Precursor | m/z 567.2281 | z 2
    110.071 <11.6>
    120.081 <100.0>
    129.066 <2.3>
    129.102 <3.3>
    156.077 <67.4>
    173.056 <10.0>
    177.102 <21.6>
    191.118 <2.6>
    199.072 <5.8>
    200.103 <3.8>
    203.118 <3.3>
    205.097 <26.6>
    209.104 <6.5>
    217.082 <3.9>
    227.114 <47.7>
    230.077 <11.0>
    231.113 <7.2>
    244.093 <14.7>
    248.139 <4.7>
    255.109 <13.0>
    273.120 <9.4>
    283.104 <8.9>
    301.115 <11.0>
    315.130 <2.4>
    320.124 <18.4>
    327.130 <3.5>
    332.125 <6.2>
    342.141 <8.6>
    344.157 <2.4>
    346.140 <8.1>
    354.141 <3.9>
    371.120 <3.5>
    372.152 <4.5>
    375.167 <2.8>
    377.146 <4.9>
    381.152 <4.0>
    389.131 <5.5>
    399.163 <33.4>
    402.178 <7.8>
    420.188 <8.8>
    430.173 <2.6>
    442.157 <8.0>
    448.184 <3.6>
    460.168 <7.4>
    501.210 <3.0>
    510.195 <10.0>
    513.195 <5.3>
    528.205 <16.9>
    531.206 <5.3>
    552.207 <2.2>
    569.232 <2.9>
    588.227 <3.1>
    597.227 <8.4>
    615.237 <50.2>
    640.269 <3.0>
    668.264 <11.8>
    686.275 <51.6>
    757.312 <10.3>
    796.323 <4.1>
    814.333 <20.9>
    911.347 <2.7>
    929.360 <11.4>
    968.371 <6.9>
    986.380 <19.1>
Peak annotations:
110.071: immonium H
120.081: immonium F
129.066: internal-GA
156.077: y1+
173.056: internal-GD
177.102: a2+
199.072: internal-SE-H2O
200.103: internal-GAA
205.097: b2+
209.104: y2-H2O+
217.082: internal-SE
227.114: y2+
230.077: internal-GDG
244.093: internal-DGA
301.115: internal-GDGA
315.130: internal-DGAA
320.124: b3+
342.141: y3+
377.146: b4+
381.152: y4-H2O+
389.131: internal-SEGD
399.163: y4+
420.188: a5+
430.173: b5-H2O+
448.184: b5+
501.210: b6-H2O+
510.195: y5-H2O+
528.205: y5+
597.227: y6-H2O+
615.237: y6+
668.264: y7-H2O+
686.275: y7+
757.312: y8+
796.323: y9-H2O+
814.333: y9+
911.347: y10-H2O+
929.360: y10+
968.371: y11-H2O+
986.380: y11+
Peptide call: FGDGAASEGDAH
P(correct): 99%
Could also be: none in contention
Mods: none
Intensity explained: 83%
Backbone bonds with an ion: 11 of 11
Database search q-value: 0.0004
Protein: 2-oxoisovalerate dehydrogenase subunit alpha, mitochondrial (bckd-1A, O45924)
Position in protein: 220-231
Organism: Caenorhabditis elegans
Order not shown by the fragments: none

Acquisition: Derived from Caenorhabditis elegans. The study asks whether the disordered C-terminal domain of the synaptonemal complex protein SYP-4 carries phosphorylation sites that regulate meiotic crossovers in C. elegans. HA-tagged SYP-4 was immunoprecipitated from meiotic nuclei of synchronised young adults (three biological replicates; two trypsin-digested, one chymotrypsin-digested) and analysed for phosphosites. There are no treatment or genotype comparisons. Recorded for this sample: strain: syp-4::ha(ie29); gfp::cosa-1(meIs8); genotype: HA-tagged SYP-4, GFP-tagged COSA-1; material: meiotic nuclei from germline; time: young adult (48 hours after L1); medium: peptone-enriched nematode growth medium with E. coli OP50; treatment: bait: anti-HA antibody (SYP-4::HA); extract: anti-HA immunoprecipitation, in-gel digestion. Proteins were subjected to digestion with chymotrypsin.